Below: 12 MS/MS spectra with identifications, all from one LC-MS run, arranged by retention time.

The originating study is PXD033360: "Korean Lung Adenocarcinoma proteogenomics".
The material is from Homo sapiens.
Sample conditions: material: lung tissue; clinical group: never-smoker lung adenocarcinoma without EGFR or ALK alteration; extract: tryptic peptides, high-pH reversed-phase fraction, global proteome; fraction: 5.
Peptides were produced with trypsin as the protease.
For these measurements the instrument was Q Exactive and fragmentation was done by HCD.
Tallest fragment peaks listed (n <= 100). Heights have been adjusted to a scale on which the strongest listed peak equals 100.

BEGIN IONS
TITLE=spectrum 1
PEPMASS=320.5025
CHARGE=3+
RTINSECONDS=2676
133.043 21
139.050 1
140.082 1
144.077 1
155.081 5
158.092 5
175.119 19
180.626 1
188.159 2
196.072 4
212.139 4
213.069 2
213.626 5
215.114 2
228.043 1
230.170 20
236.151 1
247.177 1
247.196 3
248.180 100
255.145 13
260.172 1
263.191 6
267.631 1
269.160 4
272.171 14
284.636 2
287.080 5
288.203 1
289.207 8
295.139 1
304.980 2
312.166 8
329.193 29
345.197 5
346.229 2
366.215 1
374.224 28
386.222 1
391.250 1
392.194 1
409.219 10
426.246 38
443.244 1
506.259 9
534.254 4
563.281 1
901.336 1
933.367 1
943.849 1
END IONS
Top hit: [TMT6plex]-GSC[Carbamidomethyl]PGPR
Conf.: very high
Runners-up: none in contention
Chemical formula: C36[13C]4H67N12[15N]O12S
Share of listed intensity explained: 57%
Cleavages seen: 5 of 6
Residues whose order the peaks leave open: G1-S2
Assignments:
| m/z | ion |
|---|---|
| 426.25 | y4 |
| 329.19 | y3 |
| 374.22 | b2 |
| 133.04 | imm(C(cam)) |
| 230.17 | cleaved tag |
| 175.12 | y1 |
| 272.17 | y2 |
| 255.15 | y2-NH3 |
| 409.22 | y4-NH3 |
| 506.26 | a3 |
| 312.17 | y3-NH3 |
| 155.08 | PG internal |
| 213.63 | y4++ |
| 158.09 | y1-NH3 |
| 534.25 | b3 |
| 346.23 | a2 |

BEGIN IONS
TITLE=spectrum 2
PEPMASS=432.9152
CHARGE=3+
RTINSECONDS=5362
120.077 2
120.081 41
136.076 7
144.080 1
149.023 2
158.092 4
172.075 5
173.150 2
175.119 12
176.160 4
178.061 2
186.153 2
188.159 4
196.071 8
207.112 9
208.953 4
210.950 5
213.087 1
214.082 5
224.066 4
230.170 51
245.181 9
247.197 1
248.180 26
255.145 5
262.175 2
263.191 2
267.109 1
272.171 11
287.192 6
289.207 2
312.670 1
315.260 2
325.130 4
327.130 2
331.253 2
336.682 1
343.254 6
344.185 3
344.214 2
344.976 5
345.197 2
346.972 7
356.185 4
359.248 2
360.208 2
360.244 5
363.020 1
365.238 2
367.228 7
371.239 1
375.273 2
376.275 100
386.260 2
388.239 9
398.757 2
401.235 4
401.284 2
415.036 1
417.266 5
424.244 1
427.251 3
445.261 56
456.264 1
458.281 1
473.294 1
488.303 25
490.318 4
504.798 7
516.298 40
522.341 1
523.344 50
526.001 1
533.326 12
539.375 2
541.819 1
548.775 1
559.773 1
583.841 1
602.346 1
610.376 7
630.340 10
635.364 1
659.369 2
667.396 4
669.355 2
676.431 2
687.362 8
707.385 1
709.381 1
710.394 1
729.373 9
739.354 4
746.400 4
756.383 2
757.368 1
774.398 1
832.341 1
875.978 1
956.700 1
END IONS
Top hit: [TMT6plex]-GTGANGSFK[TMT6plex]
Conf.: very high
Runners-up: none in contention
Chemical formula: C51[13C]8H95N13[15N]2O17
Share of listed intensity explained: 62%
Cleavages seen: 8 of 8
Residues whose order the peaks leave open: none
Assignments:
| m/z | ion |
|---|---|
| 376.28 | y1 |
| 445.26 | b3 |
| 230.17 | cleaved tag |
| 523.34 | y2 |
| 120.08 | imm(F) |
| 516.30 | b4 |
| 488.30 | a4 |
| 630.34 | b5 |
| 388.24 | b2 |
| 687.36 | b6 |
| 610.38 | y3 |
| 287.19 | b1 |
| 417.27 | a3 |
| 360.24 | a2 |
| 667.40 | y4 |
| 746.40 | a7 |
| 427.25 | b3-H2O |
| 756.38 | b7-H2O |
| 262.18 | y2++ |
| 359.25 | y1-NH3 |
| 659.37 | a6 |
| 669.36 | b6-H2O |
| 602.35 | a5 |
| 774.40 | b7 |
| 757.37 | b7-NH3 |

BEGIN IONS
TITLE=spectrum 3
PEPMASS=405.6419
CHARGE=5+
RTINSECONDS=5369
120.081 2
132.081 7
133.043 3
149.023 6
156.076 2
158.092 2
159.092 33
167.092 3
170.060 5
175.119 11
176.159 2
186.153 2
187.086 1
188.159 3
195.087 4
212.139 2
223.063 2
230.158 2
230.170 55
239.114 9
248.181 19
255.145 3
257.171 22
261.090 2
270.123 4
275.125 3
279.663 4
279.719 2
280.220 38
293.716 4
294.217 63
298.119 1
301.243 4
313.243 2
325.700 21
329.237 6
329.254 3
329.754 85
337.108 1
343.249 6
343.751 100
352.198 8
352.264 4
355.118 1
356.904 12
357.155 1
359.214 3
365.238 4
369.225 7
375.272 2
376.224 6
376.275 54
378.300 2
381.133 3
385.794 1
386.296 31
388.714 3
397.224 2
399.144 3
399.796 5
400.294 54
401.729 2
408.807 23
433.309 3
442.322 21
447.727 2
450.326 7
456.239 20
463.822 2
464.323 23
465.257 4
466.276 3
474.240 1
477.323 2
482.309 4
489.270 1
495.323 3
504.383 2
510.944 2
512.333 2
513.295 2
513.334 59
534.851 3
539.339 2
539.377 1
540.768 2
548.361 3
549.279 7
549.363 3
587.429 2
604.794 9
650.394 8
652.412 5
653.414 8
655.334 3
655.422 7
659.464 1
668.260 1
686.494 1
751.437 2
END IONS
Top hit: [TMT6plex]-K[TMT6plex]VIQWC[Carbamidomethyl]THHK[TMT6plex]
Conf.: very high
Runners-up: none in contention
Chemical formula: C84[13C]12H153N22[15N]3O20S
Share of listed intensity explained: 57%
Cleavages seen: 9 of 9
Residues whose order the peaks leave open: none
Assignments:
| m/z | ion |
|---|---|
| 343.75 | b2++ |
| 294.22 | b1++ |
| 513.33 | y2 |
| 230.17 | cleaved tag |
| 400.29 | b3++ |
| 376.28 | y1 |
| 159.09 | imm(W) |
| 464.32 | b4++ |
| 257.17 | y2++ |
| 325.70 | y3++ |
| 456.24 | y5++ |
| 239.11 | TH internal |
| 604.79 | y7-NH3++ |
| 650.39 | y3 |
| 549.28 | y6++ |
| 376.22 | y4++ |
| 275.13 | HH internal |
| 399.14 | C[Carbamidomethyl]TH internal |
| 133.04 | imm(C(cam)) |
| 495.32 | y2-H2O |
| 381.13 | C[Carbamidomethyl]TH-H2O internal |
| 548.36 | b5-H2O++ |
| 447.73 | y5-NH3++ |
| 751.44 | y4 |
| 540.77 | y6-NH3++ |
| 587.43 | b1 |
| 686.49 | b2 |

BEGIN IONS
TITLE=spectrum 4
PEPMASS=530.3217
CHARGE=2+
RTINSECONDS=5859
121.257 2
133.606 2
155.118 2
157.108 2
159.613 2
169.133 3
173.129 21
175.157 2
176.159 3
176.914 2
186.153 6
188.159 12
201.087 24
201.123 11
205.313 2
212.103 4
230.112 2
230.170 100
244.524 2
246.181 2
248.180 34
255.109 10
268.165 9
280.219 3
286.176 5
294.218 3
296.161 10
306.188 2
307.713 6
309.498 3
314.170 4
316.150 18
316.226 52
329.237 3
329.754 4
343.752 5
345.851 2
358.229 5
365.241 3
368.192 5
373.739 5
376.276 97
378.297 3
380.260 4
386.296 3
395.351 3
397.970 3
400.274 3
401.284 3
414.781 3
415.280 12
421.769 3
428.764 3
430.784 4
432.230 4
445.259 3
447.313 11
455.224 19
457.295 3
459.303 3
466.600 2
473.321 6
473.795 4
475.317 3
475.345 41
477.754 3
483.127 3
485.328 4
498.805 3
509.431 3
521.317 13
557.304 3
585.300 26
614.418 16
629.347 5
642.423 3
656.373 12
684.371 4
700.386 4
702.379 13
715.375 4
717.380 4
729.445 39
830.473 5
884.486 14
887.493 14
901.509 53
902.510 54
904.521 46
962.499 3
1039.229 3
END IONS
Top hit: [Acetyl]-ASLDRVK[TMT6plex]
Conf.: high
Runners-up: none in contention
Chemical formula: C43[13C]4H83N12[15N]O14
Share of listed intensity explained: 43%
Cleavages seen: 5 of 6
Residues whose order the peaks leave open: D4-R5
Assignments:
| m/z | ion |
|---|---|
| 230.17 | cleaved tag |
| 376.28 | y1 |
| 475.35 | y2 |
| 729.45 | y4-NH3 |
| 585.30 | b5 |
| 201.09 | b2 |
| 316.15 | SLD internal |
| 614.42 | y3-NH3 |
| 521.32 | parent-H2O++ |
| 656.37 | a6 |
| 296.16 | b3-H2O |
| 373.74 | y4++ |
| 286.18 | a3 |
| 314.17 | b3 |
| 473.80 | y6++ |
| 684.37 | b6 |
| 557.30 | a5 |
| 421.77 | y5-NH3++ |

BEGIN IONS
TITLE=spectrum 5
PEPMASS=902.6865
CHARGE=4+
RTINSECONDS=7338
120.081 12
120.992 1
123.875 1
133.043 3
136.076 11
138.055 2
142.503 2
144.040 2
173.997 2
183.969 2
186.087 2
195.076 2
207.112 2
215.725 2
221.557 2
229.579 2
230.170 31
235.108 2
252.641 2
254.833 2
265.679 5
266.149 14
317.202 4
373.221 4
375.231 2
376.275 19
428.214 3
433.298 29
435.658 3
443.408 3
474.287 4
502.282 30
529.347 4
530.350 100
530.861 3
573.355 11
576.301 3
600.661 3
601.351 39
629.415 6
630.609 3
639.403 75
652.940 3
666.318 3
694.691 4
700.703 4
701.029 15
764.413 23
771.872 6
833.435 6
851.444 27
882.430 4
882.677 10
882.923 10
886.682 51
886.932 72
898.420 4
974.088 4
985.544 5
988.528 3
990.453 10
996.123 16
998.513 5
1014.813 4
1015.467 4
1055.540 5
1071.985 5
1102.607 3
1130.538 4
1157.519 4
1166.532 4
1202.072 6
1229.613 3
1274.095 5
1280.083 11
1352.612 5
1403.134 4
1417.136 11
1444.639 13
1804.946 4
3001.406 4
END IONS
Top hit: [TMT6plex]-SGQVYSFGC[Carbamidomethyl]NDEGALGRDTSVEGSEM[Oxidation]VPGK[TMT6plex]
Conf.: high
Runners-up: none in contention
Chemical formula: C145[13C]8H241N39[15N]2O55S2
Share of listed intensity explained: 65%
Cleavages seen: 14 of 29
Residues whose order the peaks leave open: G2-Q3, C9-D11, E12-D18, T19-E22, G23-M26
Assignments:
| m/z | ion |
|---|---|
| 530.35 | y3 |
| 886.93 | parent-CH4SO++++ iso1 |
| 886.68 | parent-CH4SO++++ |
| 601.35 | b4 |
| 230.17 | cleaved tag |
| 502.28 | b3 |
| 433.30 | y2 |
| 851.44 | b6 |
| 764.41 | b5 |
| 376.28 | y1 |
| 1444.64 | b11 |
| 120.08 | imm(F) |
| 573.36 | a4 |
| 136.08 | imm(Y) |
| 1280.08 | b22++ |
| 629.42 | y4 |
| 833.44 | b6-H2O |
| 985.54 | y8-CH4SO |
| 1055.54 | b8 |
| 998.51 | b7 |
| 1071.99 | b18++ |
| 265.68 | y3++ |
| 1157.52 | b20-NH3++ |
| 474.29 | a3 |
| 898.42 | parent-NH3++++ |
| 317.20 | b1 |
| 133.04 | imm(C(cam)) |
| 207.11 | SF-CO internal |
| 235.11 | SF internal |
| 186.09 | GQ internal |

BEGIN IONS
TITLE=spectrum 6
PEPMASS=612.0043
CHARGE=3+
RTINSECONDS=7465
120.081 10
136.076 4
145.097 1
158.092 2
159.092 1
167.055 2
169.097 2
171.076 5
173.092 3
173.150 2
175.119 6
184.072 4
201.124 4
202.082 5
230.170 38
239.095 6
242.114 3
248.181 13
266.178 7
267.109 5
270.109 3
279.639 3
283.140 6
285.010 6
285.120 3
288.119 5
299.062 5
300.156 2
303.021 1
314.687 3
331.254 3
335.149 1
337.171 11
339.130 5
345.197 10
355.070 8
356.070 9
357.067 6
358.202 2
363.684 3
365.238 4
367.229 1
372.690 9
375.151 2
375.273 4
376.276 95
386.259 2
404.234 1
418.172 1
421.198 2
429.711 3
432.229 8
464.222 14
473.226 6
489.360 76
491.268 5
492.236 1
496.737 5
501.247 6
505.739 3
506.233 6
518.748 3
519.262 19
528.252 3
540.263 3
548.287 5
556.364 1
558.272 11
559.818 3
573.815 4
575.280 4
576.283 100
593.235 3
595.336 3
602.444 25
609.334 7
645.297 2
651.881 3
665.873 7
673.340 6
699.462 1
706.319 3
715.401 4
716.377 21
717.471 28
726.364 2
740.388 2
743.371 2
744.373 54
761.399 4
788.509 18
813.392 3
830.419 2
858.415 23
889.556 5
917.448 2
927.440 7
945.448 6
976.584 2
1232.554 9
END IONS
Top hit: [TMT6plex]-DSSGPANSTADLLK[TMT6plex]
Conf.: very high
Runners-up: none in contention
Chemical formula: C72[13C]8H134N18[15N]2O28
Share of listed intensity explained: 71%
Cleavages seen: 13 of 13
Residues whose order the peaks leave open: none
Assignments:
| m/z | ion |
|---|---|
| 576.28 | b4 |
| 376.28 | y1 |
| 489.36 | y2 |
| 744.37 | b6 |
| 230.17 | cleaved tag |
| 717.47 | y4 |
| 602.44 | y3 |
| 858.42 | b7 |
| 716.38 | a6 |
| 519.26 | b3 |
| 788.51 | y5 |
| 558.27 | b4-H2O |
| 345.20 | b1 |
| 1232.55 | b11 |
| 432.23 | b2 |
| 927.44 | b8-H2O |
| 283.14 | PAN internal |
| 501.25 | b3-H2O |
| 945.45 | b8 |
| 673.34 | b5 |
| 491.27 | a3 |
| 202.08 | NS internal |
| 288.12 | TAD internal |
| 548.29 | a4 |
| 889.56 | y6 |
| 184.07 | NS-H2O internal |
| 173.09 | TA internal |
| 270.11 | TAD-H2O internal |
| 242.11 | SGP internal |
| 375.15 | STAD internal |
| 917.45 | a8 |
| 726.36 | b6-H2O |
| 976.58 | y7 |
| 169.10 | PA internal |
| 830.42 | a7 |
| 300.16 | ADL internal |
| 404.23 | a2 |
| 145.10 | TA-CO internal |
| 699.46 | y4-H2O |

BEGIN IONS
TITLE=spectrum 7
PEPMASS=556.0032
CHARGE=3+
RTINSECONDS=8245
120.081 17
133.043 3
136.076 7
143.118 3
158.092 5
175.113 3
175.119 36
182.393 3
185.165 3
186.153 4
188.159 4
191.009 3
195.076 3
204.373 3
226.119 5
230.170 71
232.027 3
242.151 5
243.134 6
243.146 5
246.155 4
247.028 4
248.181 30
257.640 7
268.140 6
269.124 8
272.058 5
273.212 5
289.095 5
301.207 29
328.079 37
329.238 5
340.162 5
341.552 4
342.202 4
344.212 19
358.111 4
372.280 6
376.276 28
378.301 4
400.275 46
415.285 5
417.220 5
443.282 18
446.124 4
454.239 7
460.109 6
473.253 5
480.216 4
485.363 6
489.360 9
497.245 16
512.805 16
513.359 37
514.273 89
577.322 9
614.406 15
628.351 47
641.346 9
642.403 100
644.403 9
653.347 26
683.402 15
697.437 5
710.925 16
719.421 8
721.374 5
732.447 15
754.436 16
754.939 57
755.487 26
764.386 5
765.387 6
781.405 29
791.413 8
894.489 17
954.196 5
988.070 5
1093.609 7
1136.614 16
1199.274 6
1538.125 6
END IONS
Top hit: [TMT6plex]-AVLELLQRPGNAR
Conf.: very high
Runners-up: none in contention
Chemical formula: C70[13C]4H129N22[15N]O20
Share of listed intensity explained: 58%
Cleavages seen: 9 of 12
Residues whose order the peaks leave open: L6-R8, G10-N11
Assignments:
| m/z | ion |
|---|---|
| 642.40 | b4 |
| 514.27 | y5 |
| 230.17 | cleaved tag |
| 400.28 | b2 |
| 513.36 | b3 |
| 175.12 | y1 |
| 301.21 | b1 |
| 781.41 | y7-NH3 |
| 755.49 | b5 |
| 653.35 | y6-NH3 |
| 894.49 | y8-NH3 |
| 1136.61 | y10-NH3 |
| 497.25 | y5-NH3 |
| 710.93 | b11++ |
| 512.81 | y9++ |
| 683.40 | y12++ |
| 614.41 | a4 |
| 577.32 | y10++ |
| 269.12 | PGN internal |
| 257.64 | y5++ |
| 243.13 | LE internal |
| 372.28 | a2 |
| 485.36 | a3 |
| 158.09 | y1-NH3 |
| 417.22 | y4 |
| 242.15 | LQ internal |
| 273.21 | a1 |
| 340.16 | PGNA internal |
| 342.20 | VLE internal |
| 246.16 | y2 |

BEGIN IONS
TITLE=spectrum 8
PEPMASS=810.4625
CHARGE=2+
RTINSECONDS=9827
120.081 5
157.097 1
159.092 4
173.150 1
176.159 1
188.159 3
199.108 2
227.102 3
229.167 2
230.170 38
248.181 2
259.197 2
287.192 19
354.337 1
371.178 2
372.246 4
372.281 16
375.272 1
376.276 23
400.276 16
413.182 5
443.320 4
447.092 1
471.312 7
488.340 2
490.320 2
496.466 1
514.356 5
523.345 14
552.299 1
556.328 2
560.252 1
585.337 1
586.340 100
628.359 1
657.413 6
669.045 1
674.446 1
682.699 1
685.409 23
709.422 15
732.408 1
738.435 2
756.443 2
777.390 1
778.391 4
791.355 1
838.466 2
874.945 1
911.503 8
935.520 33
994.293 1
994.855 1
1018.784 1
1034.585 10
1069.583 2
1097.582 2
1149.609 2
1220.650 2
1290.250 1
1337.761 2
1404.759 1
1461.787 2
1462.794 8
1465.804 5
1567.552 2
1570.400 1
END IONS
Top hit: [TMT6plex]-GIADVPEWFK[TMT6plex]
Conf.: very high
Runners-up: none in contention
Chemical formula: C72[13C]8H120N14[15N]2O19
Share of listed intensity explained: 82%
Cleavages seen: 9 of 9
Residues whose order the peaks leave open: none
Assignments:
| m/z | ion |
|---|---|
| 586.34 | b4 |
| 230.17 | cleaved tag |
| 935.52 | y5 |
| 685.41 | b5 |
| 376.28 | y1 |
| 287.19 | b1 |
| 400.28 | b2 |
| 372.28 | a2 |
| 709.42 | y3 |
| 523.35 | y2 |
| 1034.59 | y6 |
| 911.50 | b7 |
| 471.31 | b3 |
| 657.41 | a5 |
| 413.18 | PEW internal |
| 120.08 | imm(F) |
| 159.09 | imm(W) |
| 443.32 | a3 |
| 227.10 | PE internal |
| 1220.65 | y8 |
| 838.47 | y4 |
| 1097.58 | b8 |
| 1149.61 | y7 |
| 259.20 | a1 |
| 199.11 | PE-CO internal |
| 1069.58 | a8 |
| 560.25 | PEWF internal |

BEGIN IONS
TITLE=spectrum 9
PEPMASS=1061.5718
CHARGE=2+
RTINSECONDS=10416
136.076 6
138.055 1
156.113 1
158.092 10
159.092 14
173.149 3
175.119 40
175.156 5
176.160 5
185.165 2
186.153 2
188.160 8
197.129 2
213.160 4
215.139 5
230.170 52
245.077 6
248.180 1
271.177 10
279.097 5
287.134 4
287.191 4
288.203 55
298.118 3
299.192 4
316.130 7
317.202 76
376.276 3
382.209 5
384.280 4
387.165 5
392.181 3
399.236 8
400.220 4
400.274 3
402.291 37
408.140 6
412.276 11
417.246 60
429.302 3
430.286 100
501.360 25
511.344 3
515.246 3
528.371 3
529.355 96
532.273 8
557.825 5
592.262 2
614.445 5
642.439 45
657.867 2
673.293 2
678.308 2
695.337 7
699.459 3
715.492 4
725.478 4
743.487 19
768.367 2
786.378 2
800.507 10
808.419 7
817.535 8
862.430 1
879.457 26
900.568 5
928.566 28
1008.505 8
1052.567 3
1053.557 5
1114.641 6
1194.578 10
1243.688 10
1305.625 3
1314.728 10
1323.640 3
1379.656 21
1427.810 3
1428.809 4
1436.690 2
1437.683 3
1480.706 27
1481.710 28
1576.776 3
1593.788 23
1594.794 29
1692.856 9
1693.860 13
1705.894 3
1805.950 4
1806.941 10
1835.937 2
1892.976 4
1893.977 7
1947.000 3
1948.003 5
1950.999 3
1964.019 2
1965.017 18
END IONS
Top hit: [TMT6plex]-SLVLTGQWEALYDEIR
Conf.: very high
Runners-up: none in contention
Chemical formula: C94[13C]4H153N22[15N]O29
Share of listed intensity explained: 87%
Cleavages seen: 15 of 15
Residues whose order the peaks leave open: none
Assignments:
| m/z | ion |
|---|---|
| 430.29 | b2 |
| 529.36 | b3 |
| 317.20 | b1 |
| 417.25 | y3 |
| 288.20 | y2 |
| 230.17 | cleaved tag |
| 642.44 | b4 |
| 175.12 | y1 |
| 402.29 | a2 |
| 1594.79 | y13 iso1 |
| 928.57 | b7 |
| 1481.71 | y12 iso1 |
| 1480.71 | y12 |
| 879.46 | y7 |
| 501.36 | a3 |
| 1593.79 | y13 |
| 1379.66 | y11 |
| 743.49 | b5 |
| 159.09 | imm(W) |
| 1693.86 | y14 iso1 |
| 412.28 | b2-H2O |
| 158.09 | y1-NH3 |
| 1314.73 | b10 |
| 1194.58 | y9 |
| 1243.69 | b9 |
| 271.18 | y2-NH3 |
| 800.51 | b6 |
| 1692.86 | y14 |
| 399.24 | y3-H2O |
| 532.27 | y4 |
| 1008.51 | y8 |
| 808.42 | y6 |
| 695.34 | y5 |
| 316.13 | WE internal |
| 136.08 | imm(Y) |
| 408.14 | YDE internal |
| 1114.64 | b8 |
| 245.08 | DE internal |
| 387.17 | WEA internal |
| 279.10 | YD internal |
| 215.14 | LT internal |
| 614.45 | a4 |
| 900.57 | a7 |
| 725.48 | b5-H2O |
| 1805.95 | y15 |
| 213.16 | LV internal |
| 287.13 | TGQ internal |
| 1428.81 | b11 iso1 |
| 715.49 | a5 |
| 400.22 | y3-NH3 |
| 1052.57 | parent-H2O++ |
| 515.25 | y4-NH3 |
| 1576.78 | y13-NH3 |
| 392.18 | LYD internal |
| 1427.81 | b11 |
| 298.12 | WE-H2O internal |
| 1705.89 | b13 |
| 511.34 | b3-H2O |
| 197.13 | LT-H2O internal |
| 185.17 | LV-CO internal |
| 678.31 | y5-NH3 |
| 862.43 | y7-NH3 |

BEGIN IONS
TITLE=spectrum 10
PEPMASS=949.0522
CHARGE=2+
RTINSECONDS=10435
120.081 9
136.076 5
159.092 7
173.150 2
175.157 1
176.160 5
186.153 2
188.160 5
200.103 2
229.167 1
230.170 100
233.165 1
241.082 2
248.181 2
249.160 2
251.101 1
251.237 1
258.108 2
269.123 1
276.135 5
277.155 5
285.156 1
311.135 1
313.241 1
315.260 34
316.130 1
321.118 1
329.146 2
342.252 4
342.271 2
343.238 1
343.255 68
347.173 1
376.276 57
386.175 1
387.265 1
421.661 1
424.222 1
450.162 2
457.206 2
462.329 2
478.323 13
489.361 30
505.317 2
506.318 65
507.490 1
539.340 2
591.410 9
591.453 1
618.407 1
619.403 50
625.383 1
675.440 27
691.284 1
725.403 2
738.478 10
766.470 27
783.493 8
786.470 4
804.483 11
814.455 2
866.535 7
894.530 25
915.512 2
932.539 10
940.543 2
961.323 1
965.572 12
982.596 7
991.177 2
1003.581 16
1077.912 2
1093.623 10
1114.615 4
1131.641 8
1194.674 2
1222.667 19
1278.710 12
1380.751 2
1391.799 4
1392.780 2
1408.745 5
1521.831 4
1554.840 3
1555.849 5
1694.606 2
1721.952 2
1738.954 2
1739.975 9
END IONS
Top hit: [TMT6plex]-LYLFQAQEWLK[TMT6plex]
Conf.: very high
Runners-up: none in contention
Chemical formula: C87[13C]8H143N17[15N]2O21
Share of listed intensity explained: 88%
Cleavages seen: 10 of 10
Residues whose order the peaks leave open: none
Assignments:
| m/z | ion |
|---|---|
| 230.17 | cleaved tag |
| 343.26 | b1 |
| 506.32 | b2 |
| 376.28 | y1 |
| 619.40 | b3 |
| 315.26 | a1 |
| 489.36 | y2 |
| 675.44 | y3 |
| 766.47 | b4 |
| 894.53 | b5 |
| 1222.67 | b8 |
| 1003.58 | y6 |
| 478.32 | a2 |
| 1278.71 | y8 |
| 965.57 | b6 |
| 804.48 | y4 |
| 1093.62 | b7 |
| 738.48 | a4 |
| 932.54 | y5 |
| 591.41 | a3 |
| 120.08 | imm(F) |
| 1131.64 | y7 |
| 866.54 | a5 |
| 159.09 | imm(W) |
| 1408.75 | b9 |
| 136.08 | imm(Y) |
| 277.16 | YL internal |
| 276.14 | FQ internal |
| 1114.62 | y7-NH3 |
| 1521.83 | b10 |
| 786.47 | y4-H2O |
| 1391.80 | y9 |
| 1554.84 | y10 |
| 258.11 | QE internal |
| 940.54 | parent-NH3++ |
| 915.51 | y5-NH3 |
| 1194.67 | a8 |
| 329.15 | AQE internal |
| 249.16 | YL-CO internal |
| 1380.75 | a9 |
| 200.10 | QA internal |
| 457.21 | QAQE internal |
| 347.17 | FQA internal |
| 424.22 | YLF internal |
| 311.14 | AQE-H2O internal |
| 316.13 | EW internal |

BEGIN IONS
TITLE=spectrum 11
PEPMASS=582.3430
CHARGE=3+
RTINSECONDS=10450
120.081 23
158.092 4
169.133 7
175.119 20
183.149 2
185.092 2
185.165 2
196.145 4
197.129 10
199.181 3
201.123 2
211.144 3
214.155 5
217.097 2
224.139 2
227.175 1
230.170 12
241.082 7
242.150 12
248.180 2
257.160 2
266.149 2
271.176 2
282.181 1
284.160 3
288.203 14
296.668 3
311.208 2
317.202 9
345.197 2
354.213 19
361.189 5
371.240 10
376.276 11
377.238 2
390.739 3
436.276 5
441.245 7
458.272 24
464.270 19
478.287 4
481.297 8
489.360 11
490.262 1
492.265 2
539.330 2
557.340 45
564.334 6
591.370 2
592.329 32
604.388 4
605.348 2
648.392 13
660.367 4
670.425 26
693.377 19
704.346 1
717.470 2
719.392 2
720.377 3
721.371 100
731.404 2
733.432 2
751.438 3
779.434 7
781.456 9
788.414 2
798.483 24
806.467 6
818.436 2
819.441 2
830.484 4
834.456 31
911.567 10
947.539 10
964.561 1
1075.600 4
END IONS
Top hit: [TMT6plex]-SFQEILQIVSPVR
Conf.: very high
Runners-up: none in contention
Chemical formula: C77[13C]4H134N19[15N]O22
Share of listed intensity explained: 77%
Cleavages seen: 11 of 12
Residues whose order the peaks leave open: P11-V12
Assignments:
| m/z | ion |
|---|---|
| 721.37 | b4 |
| 557.34 | y5 |
| 592.33 | b3 |
| 834.46 | b5 |
| 670.43 | y6 |
| 798.48 | y7 |
| 458.27 | y4 |
| 120.08 | imm(F) |
| 175.12 | y1 |
| 464.27 | b2 |
| 693.38 | a4 |
| 354.21 | y3-NH3 |
| 230.17 | cleaved tag |
| 242.15 | LQ internal |
| 911.57 | y8 |
| 371.24 | y3 |
| 947.54 | b6 |
| 197.13 | PV internal |
| 317.20 | b1 |
| 781.46 | y7-NH3 |
| 169.13 | PV-CO internal |
| 441.25 | y4-NH3 |
| 564.33 | a3 |
| 214.16 | LQ-CO internal |
| 436.28 | a2 |
| 1075.60 | b7 |
| 158.09 | y1-NH3 |
| 284.16 | VSP internal |
| 199.18 | IL-CO internal |
| 390.74 | y7-H2O++ |
| 185.09 | SP internal |
| 266.15 | VSP-H2O internal |
| 257.16 | y2-NH3 |
| 539.33 | y5-H2O |
| 227.18 | IL internal |
| 704.35 | b4-NH3 |

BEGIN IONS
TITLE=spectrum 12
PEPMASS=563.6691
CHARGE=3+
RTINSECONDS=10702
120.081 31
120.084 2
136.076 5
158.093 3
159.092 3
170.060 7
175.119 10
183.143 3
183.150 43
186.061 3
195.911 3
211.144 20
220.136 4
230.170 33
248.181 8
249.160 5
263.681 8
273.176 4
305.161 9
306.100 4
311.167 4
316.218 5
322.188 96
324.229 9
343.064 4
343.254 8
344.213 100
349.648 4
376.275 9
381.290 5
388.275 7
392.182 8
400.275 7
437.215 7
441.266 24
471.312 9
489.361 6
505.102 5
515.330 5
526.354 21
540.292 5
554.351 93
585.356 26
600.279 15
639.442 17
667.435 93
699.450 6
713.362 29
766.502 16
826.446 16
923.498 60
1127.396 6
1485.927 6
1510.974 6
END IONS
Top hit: [TMT6plex]-NPLLVPLLYDFR
Conf.: very high
Runners-up: none in contention
Chemical formula: C79[13C]4H130N17[15N]O19
Share of listed intensity explained: 81%
Cleavages seen: 11 of 11
Residues whose order the peaks leave open: none
Assignments:
| m/z | ion |
|---|---|
| 344.21 | b1 |
| 322.19 | y2 |
| 667.44 | b4 |
| 554.35 | b3 |
| 923.50 | y7 |
| 183.15 | PL-CO internal |
| 230.17 | cleaved tag |
| 120.08 | imm(F) |
| 713.36 | y5 |
| 441.27 | b2 |
| 526.35 | a3 |
| 211.14 | PL internal |
| 639.44 | a4 |
| 766.50 | b5 |
| 826.45 | y6 |
| 600.28 | y4 |
| 175.12 | y1 |
| 324.23 | PLL internal |
| 305.16 | y2-NH3 |
| 392.18 | LYD internal |
| 437.22 | y3 |
| 316.22 | a1 |
| 136.08 | imm(Y) |
| 158.09 | y1-NH3 |